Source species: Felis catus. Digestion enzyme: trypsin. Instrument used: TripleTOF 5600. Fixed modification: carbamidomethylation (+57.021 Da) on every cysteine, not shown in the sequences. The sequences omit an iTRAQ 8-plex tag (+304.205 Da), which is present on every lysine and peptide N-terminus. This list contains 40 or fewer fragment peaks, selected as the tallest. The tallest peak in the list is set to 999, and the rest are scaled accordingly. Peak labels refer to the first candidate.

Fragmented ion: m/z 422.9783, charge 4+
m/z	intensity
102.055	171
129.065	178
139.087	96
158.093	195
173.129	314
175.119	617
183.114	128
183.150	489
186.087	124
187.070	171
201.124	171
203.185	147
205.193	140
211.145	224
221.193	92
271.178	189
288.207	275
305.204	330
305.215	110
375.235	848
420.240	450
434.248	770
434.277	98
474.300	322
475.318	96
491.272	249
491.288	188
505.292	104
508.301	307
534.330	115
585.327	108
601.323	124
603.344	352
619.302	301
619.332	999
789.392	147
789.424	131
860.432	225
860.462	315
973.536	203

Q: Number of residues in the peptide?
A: Length: 13 residues.

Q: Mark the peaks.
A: 175.12 (y1), 288.21 (y2), 375.24 (y3), 474.30 (y4), 603.34 (y5), 789.42 (y7), 860.46 (y8), 973.54 (y9), 434.25 (b1), 491.27 (b2), 619.33 (b3), 158.09 (y1-NH3), 271.18 (y2-NH3), 585.33 (y5-H2O), 601.32 (b3-H2O), 129.07 (int. AG), 173.13 (int. SI-CO), 183.11 (int. SI-H2O), 183.15 (int. PL-CO), 186.09 (int. GQ), 187.07 (int. GE), 201.12 (int. SI), 211.15 (int. PL), 102.06 (imm. E), 305.22 (whole tag)

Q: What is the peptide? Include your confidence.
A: EGQPLAGEEVSIR
Reliability: firm

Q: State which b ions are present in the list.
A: b1, b2 and b3.

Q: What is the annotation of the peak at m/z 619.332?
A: The ion b3 gives the peak at m/z 619.332; it corresponds to the first 3 residues (EGQ), charge 1+.

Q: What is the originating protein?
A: Myosin binding protein C3 (MYBPC3, A0ABI7YZK1), residues 1009 to 1021.

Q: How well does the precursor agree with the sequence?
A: The expected m/z is 422.9835, making the error -12.2 ppm.